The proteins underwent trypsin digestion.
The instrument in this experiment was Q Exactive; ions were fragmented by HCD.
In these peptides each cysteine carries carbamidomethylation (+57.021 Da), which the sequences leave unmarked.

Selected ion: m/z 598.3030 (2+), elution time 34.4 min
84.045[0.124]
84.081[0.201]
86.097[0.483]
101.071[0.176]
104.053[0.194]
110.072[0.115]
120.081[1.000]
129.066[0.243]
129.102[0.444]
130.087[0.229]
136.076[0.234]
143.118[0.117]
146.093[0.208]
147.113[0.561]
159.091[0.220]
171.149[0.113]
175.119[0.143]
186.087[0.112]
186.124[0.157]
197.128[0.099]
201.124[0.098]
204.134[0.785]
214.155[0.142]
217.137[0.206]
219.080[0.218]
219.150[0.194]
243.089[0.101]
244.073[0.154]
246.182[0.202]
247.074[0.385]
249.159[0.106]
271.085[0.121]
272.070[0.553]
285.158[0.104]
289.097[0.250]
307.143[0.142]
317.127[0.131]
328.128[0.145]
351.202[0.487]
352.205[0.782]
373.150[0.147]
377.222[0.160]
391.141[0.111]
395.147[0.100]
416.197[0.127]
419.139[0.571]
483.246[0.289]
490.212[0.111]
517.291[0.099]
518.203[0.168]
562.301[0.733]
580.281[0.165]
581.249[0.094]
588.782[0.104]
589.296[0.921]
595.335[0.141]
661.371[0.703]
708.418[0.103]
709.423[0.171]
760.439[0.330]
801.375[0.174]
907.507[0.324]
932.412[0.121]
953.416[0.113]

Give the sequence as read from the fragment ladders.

The precursor has m/z 598.3030 and charge 2+, which gives a neutral mass of 1194.591 Da.

For the y series, read from the C-terminus and start from water plus a proton (19.018):
y1 147.113: +128.095 = K
y2 246.182: +99.069 = V
y3 377.222: +131.040 = M
y5 562.301: +185.079 = possibly A + N, or G + Q (order not shown)
y6 661.371: +99.070 = V
y7 760.439: +99.068 = V
y8 907.507: +147.068 = F
Final y -> MH+: 288.09 = possibly C(+57.02) + Q (order not shown)

The steps fix [288.09 Da]FVV[185.079 Da]MVK, where a mass stands for residues that they leave open.

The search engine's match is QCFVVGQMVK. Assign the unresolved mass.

QC[Carbamidomethyl] accounts for the 288.09 gap (calc. 288.089).
GQ accounts for the 185.079 gap (calc. 185.080).
Its calculated mass is 1194.589 Da, and the precursor gives 1194.591.

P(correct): 99%
Ions assigned:
m/z 120.08: Imm-F
m/z 589.30: parent-H2O²⁺
m/z 562.30: y5
m/z 661.37: y6
m/z 419.14: b3-NH3
m/z 147.11: y1
m/z 272.07: b2-NH3
m/z 129.10: y1-H2O
m/z 760.44: y7
m/z 907.51: y8
m/z 289.10: b2
m/z 130.09: y1-NH3
m/z 246.18: y2
m/z 84.08: Imm-K-NH3
m/z 104.05: Imm-M
m/z 101.07: a1
m/z 801.38: b7-H2O
m/z 518.20: b4-NH3
m/z 377.22: y3
m/z 317.13: int(GQM)
m/z 416.20: int(VGQM)
m/z 84.05: Imm-Q-NH3
m/z 932.41: b8-H2O
m/z 271.09: b2-H2O
m/z 186.09: int(GQ)
m/z 285.16: int(VGQ)